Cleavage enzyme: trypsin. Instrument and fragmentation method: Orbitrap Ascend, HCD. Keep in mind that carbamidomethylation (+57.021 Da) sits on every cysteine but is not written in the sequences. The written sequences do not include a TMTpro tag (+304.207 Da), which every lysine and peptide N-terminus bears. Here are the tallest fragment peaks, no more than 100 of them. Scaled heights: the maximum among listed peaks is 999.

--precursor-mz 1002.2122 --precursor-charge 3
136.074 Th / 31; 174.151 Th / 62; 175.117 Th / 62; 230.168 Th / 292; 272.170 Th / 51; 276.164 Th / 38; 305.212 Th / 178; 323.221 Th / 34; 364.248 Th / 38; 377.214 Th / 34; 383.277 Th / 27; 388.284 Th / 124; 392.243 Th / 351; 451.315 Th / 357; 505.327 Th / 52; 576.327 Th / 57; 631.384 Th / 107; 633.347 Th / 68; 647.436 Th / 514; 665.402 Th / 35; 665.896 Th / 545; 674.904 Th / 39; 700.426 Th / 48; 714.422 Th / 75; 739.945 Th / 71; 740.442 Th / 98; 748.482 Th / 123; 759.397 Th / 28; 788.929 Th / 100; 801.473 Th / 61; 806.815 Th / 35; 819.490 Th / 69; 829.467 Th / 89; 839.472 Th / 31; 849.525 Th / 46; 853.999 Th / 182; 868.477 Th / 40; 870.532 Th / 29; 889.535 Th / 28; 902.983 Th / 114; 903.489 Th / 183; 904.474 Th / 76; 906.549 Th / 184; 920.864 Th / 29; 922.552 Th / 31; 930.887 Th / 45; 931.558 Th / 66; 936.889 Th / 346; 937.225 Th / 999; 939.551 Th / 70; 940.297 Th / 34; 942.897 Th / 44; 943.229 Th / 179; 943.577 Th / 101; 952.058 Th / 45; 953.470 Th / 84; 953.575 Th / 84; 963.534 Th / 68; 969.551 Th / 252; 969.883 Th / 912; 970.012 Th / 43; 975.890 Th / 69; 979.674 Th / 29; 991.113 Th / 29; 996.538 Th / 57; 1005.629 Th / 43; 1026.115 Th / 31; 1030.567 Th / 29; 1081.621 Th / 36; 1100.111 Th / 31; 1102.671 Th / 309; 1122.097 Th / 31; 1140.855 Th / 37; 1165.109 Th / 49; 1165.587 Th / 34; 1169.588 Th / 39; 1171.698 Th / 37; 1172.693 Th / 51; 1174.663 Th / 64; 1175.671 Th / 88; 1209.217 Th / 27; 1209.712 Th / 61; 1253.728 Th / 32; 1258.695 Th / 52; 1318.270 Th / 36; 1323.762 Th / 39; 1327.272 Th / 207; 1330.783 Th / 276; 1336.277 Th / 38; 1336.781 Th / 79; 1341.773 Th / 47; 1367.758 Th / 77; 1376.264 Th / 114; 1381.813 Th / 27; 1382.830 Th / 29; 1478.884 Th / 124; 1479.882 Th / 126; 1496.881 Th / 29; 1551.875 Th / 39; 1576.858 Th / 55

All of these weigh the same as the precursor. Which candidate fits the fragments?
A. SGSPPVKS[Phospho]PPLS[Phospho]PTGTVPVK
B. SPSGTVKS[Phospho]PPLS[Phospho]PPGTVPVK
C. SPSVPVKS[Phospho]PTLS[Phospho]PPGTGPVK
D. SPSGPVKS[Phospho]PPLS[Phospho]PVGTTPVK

Best fit: D
Compare the matched b and y ions: 11 for A, 6 for B, 5 for C and 14 for D.

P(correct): 0.99
Fragment ions:
* 665.896 = b8-98^2
* 647.436 = y3
* 451.315 = y1
* 392.243 = b1
* 1102.671 = y8
* 1330.783 = b8-98
* 969.551 = precursor-98^3
* 906.549 = y6
* 903.489 = b12-98^2 M+1
* 305.212 = intact tag
* 1479.882 = y12-98 M+1
* 1478.884 = y12-98
* 748.482 = y4
* 902.983 = b12-98^2
* 631.384 = b7^2
* 788.929 = y12^2
* 740.442 = y12-98^2 M+1
* 829.467 = b6
* 714.422 = b9-98^2
* 739.945 = y12-98^2
* 819.490 = b11-98^2
* 633.347 = b4
* 801.473 = a6
* 996.538 = precursor-17^3
* 576.327 = b3
* 1576.858 = y12
* 1172.693 = y9-98 M+1
* 849.525 = y5
* 868.477 = b11^2
* 364.248 = a1
* 1171.698 = y9-98
* 870.532 = PSGPVK internal
* 1381.813 = y11-98